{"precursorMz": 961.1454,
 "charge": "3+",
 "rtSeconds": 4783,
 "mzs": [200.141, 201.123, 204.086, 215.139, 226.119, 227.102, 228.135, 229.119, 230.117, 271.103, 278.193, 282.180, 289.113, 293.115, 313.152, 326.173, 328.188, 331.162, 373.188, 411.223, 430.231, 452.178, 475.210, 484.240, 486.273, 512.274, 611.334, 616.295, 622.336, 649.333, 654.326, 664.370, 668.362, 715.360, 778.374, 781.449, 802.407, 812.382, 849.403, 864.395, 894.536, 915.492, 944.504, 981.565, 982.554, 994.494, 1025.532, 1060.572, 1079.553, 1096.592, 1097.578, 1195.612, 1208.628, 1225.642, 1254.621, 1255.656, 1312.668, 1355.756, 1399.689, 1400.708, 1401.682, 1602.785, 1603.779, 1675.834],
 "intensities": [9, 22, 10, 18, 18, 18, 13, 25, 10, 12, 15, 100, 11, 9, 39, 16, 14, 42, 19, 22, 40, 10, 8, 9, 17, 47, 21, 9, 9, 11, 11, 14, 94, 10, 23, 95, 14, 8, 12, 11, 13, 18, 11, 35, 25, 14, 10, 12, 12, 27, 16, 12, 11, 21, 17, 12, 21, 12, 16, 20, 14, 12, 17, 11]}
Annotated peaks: 200.141 (internal QV-CO), 201.123 (internal SI), 226.119 (internal PQ), 227.102 (internal EP), 228.135 (internal QV), 282.180 (y2), 293.115 (internal YE), 313.152 (b3-H2O), 326.173 (y6-NH3++), 331.162 (b3), 373.188 (internal PQF), 411.223 (y3), 430.231 (b4), 486.273 (internal PQFL), 512.274 (y4), 611.334 (y5), 649.333 (internal PQFLY), 668.362 (y6), 778.374 (internal PQFLYE), 781.449 (y7), 802.407 (b7), 894.536 (y8), 915.492 (b8), 981.565 (y9), 1079.553 (y10-NH3), 1096.592 (y10), 1225.642 (y11), 1312.668 (y12), 1399.689 (y13), 1603.779 (y15)
Putative peptide: TTQVPQFLYEAGFSSEDSIIGVTEPR(+10.01)
Reliability: very high
Close rivals: none
Modified residues: a heavy SILAC label on R26 | Molecular formula: C122[13C]6H195N27[15N]4O44 | Error: +3.0 ppm | Bond coverage: 17 of 25 | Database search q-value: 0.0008 | Residues whose order the peaks leave open: T1-Q3, P5-F7, Y9-A11, G12-F13, P25-R26

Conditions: Sampled organism(s): Homo sapiens. Experimental condition: strain: HAP1; material: cells; dose: 5 µM; time: 4 hours; extract: diGly (ubiquitin remnant) peptide enrichment. Digestion was done with trypsin. For these measurements the instrument was Q Exactive Plus and fragmentation was done by HCD.